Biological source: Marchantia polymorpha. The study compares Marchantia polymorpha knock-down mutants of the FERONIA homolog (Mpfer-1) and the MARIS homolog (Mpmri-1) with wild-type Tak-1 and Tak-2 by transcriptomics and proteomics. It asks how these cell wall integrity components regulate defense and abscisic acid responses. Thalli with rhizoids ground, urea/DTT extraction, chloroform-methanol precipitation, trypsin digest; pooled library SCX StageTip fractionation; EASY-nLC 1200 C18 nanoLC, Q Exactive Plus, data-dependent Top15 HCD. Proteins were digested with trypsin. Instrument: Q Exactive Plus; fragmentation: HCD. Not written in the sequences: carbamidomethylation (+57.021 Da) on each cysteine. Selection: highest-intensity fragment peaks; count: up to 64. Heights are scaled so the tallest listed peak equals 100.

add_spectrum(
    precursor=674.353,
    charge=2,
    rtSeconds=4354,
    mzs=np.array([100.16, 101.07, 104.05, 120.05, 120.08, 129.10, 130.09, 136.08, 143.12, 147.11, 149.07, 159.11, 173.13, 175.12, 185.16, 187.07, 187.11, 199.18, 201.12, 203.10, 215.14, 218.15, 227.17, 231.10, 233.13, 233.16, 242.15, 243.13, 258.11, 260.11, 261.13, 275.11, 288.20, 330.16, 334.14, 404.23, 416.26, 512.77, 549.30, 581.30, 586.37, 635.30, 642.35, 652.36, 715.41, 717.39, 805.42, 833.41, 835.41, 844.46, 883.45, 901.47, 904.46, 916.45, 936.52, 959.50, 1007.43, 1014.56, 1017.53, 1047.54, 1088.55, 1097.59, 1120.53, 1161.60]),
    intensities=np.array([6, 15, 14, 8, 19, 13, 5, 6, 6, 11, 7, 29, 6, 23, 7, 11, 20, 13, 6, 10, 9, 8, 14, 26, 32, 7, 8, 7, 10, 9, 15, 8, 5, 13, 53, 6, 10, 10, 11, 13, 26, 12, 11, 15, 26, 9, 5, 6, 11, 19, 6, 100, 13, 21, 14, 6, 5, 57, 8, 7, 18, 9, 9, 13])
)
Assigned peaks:
m/z 175.12: y(1) +R
m/z 288.20: y(2) +L
m/z 416.26: y(3) +Q
m/z 586.37: y(5) +GL
m/z 715.41: y(6) +E
m/z 901.47: y(8) +GE
m/z 1014.56: y(9) +L
m/z 1161.60: y(10) +M[Oxidation]
m/z 581.30: y(10)++
m/z 187.11: b(2) +SV
m/z 334.14: b(3) +M[Oxidation]
m/z 1097.59: y(10)-CH4SO
m/z 549.30: y(10)-CH4SO++
m/z 159.11: a(2)
m/z 642.35: precursor-CH4SO++
m/z 187.07: internal GE
m/z 233.13: internal M[Oxidation]L-CO
m/z 242.15: internal LQ
m/z 261.13: internal M[Oxidation]L
m/z 101.07: Imm-Q
m/z 104.05: Imm-M
Shortlist:
1. SVM[Oxidation]LGEEGLQLR	99%
Modified residues: oxidation on M3 | Elemental formula: C56H98N16O20S | Calculated monoisotopic mass: 1346.6864 Da | Bonds covered: 8 of 11 | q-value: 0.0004 | Measured neutral mass: 1346.691 Da